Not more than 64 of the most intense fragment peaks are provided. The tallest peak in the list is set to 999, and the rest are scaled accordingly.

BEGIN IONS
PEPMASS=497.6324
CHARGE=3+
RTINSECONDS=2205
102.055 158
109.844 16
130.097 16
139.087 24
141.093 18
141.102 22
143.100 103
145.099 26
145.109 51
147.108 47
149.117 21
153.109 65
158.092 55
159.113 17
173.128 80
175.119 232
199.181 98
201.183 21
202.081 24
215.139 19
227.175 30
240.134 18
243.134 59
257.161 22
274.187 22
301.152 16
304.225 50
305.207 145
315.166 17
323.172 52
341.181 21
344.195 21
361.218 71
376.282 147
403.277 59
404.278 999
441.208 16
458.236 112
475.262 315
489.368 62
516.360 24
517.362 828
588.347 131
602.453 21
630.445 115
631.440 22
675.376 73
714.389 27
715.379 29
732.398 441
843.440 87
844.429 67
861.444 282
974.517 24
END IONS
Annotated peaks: 175.119 is y1 +R; 274.187 is y2 +V; 361.218 is y3 +S; 475.262 is y4 +N; 588.347 is y5 +I; 675.376 is y6 +S; 732.398 is y7 +G; 861.444 is y8 +E; 974.517 is y9 +I; 404.278 is b1 +[+304.2054]-V; 517.362 is b2 +L; 630.445 is b3 +I; 158.092 is y1-NH3; 257.161 is y2-NH3; 344.195 is y3-NH3; 458.236 is y4-NH3; 714.389 is y7-H2O; 715.379 is y7-NH3; 843.440 is y8-H2O; 376.282 is a1; 489.368 is a2; 602.453 is a3; 199.181 is internal LI-CO; 202.081 is internal NS; 215.139 is internal IE-CO; 227.175 is internal LI; 243.134 is internal IE; 301.152 is internal NSV; 315.166 is internal SIN; 102.055 is immonium E
Leading candidate: [+304.2054]-VLIEGSINSVR
Confidence: very high, 99%
Modifications: an iTRAQ 8-plex tag on the N-terminus
Chemical formula: C58[13C]7H115N18[15N]O20
Theoretical neutral mass: 1489.8771 Da
Precursor error: -1.2 ppm
Share of listed intensity explained: 82%
Bonds covered: 10 of 10
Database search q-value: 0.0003
Measured neutral mass: 1489.875 Da

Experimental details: The digestion used trypsin. Acquisition was done on Q Exactive.